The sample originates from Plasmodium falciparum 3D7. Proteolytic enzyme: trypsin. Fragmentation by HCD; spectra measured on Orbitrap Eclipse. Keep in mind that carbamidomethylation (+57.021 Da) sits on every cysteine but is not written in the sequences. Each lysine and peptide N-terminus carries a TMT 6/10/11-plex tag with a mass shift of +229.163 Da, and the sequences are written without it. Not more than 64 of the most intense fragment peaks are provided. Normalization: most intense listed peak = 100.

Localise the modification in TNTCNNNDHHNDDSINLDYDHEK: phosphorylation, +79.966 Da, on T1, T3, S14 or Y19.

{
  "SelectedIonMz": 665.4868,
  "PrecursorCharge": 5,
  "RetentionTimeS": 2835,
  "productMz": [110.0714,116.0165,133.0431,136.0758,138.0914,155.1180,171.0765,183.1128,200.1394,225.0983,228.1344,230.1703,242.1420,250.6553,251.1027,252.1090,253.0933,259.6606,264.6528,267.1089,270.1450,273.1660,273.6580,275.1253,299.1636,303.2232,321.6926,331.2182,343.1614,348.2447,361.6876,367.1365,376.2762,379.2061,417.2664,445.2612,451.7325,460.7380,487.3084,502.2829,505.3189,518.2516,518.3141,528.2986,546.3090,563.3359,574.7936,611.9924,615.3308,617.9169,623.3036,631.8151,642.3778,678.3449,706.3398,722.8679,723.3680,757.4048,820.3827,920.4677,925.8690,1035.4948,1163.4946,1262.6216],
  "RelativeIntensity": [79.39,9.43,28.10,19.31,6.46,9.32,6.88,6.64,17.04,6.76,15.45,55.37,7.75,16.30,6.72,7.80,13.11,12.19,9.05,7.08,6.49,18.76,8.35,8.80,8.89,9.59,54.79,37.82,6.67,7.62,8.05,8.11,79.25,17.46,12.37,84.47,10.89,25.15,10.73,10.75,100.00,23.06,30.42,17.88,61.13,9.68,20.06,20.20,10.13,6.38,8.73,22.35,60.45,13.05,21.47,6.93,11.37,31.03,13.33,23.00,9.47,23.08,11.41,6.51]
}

The modified residue is S14: TNTCNNNDHHNDDS(+79.97)INLDYDHEK. The evidence from y5²⁺ at 460.7380, y6²⁺ at 518.2516 and y6 at 1035.4948 fits S14 and not Y19. On the basis of b3 at 546.3090, b4 at 706.3398 and b5 at 820.3827, the site that fits is S14, not T3. With the modification on S14 there is a fit to b1 at 331.2182, b2 at 445.2612 and b3 at 546.3090; with it on T1 there is not.

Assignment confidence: confident
Ion assignments: 110.0714 -> imm(H) | 133.0431 -> imm(C(cam)) | 136.0758 -> imm(Y) | 200.1394 -> internal IN-CO | 225.0983 -> internal DH-CO | 228.1344 -> internal IN | 230.1703 -> intact tag | 252.1090 -> internal HN | 253.0933 -> internal DH | 267.1089 -> internal HE | 275.1253 -> internal HH | 303.2232 -> a1 | 321.6926 -> y3²⁺ | 331.2182 -> b1 | 343.1614 -> internal NLD | 367.1365 -> internal NDH | 376.2762 -> y1 | 379.2061 -> y4²⁺ | 417.2664 -> a2 | 445.2612 -> b2 | 451.7325 -> y5-H2O²⁺ | 460.7380 -> y5²⁺ | 487.3084 -> y2-H2O | 505.3189 -> y2 | 518.2516 -> y6²⁺ | 518.3141 -> a3 | 528.2986 -> b3-H2O | 546.3090 -> b3 | 574.7936 -> y7²⁺ | 623.3036 -> y8-NH3²⁺ | 631.8151 -> y8²⁺ | 642.3778 -> y3 | 678.3449 -> a4 | 706.3398 -> b4 | 722.8679 -> y10-H3PO4²⁺ | 723.3680 -> y10-H3PO4²⁺ isotope | 757.4048 -> y4 | 820.3827 -> b5 | 920.4677 -> y5 | 925.8690 -> b14-H3PO4²⁺ | 1035.4948 -> y6 | 1163.4946 -> b8 | 1262.6216 -> y8